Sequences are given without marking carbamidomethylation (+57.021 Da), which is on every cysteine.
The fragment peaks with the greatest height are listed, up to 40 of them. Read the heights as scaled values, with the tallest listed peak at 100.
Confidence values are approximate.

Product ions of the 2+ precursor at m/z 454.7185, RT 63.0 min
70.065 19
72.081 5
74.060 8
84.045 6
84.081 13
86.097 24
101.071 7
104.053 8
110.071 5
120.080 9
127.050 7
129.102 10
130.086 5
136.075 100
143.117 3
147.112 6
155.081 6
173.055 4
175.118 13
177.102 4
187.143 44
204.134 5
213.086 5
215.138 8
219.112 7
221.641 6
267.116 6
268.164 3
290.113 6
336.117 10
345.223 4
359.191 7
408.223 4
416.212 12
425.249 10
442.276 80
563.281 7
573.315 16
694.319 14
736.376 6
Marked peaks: 175.12 [y1], 345.22 [y3], 442.28 [y4], 221.64 [y4++], 573.32 [y5], 736.38 [y6], 173.06 [b2], 336.12 [b3], 425.25 [y4-NH3], 155.08 [int. PG], 268.16 [int. PGL], 70.07 [imm P], 86.10 [imm L/I], 104.05 [imm M], 136.08 [imm Y]
Possible peptides: {"GDYMPGLR": "high"}
Modifications: none
Theoretical neutral mass: 907.4222 Da
From protein: Pyruvate dehydrogenase E1 component subunit alpha (MEDL_43508, A0A8S3THU1)
Protein positions: 241-248
Precursor neutral mass: 907.422 Da
Order not fixed by the main ion series: G1-D2, G6-L7

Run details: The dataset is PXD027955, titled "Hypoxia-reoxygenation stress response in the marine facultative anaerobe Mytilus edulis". The biological material was derived from Mytilus edulis. The study tests how isolated mitochondria of the blue mussel respond to acute hypoxia-reoxygenation stress (10 min anoxia then 15 min reoxygenation) compared with normoxic controls. Enriched mitochondrial phosphoproteins were analysed by label-free LC-MS/MS in five biological replicates per condition. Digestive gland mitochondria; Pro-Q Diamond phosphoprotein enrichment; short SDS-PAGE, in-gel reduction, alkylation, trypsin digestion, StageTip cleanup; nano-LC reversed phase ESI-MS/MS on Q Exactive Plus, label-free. Experimental condition: material: digestive gland mitochondria; extract: phosphoprotein enrichment; treatment: normoxic control. Peptides were produced with trypsin as the protease.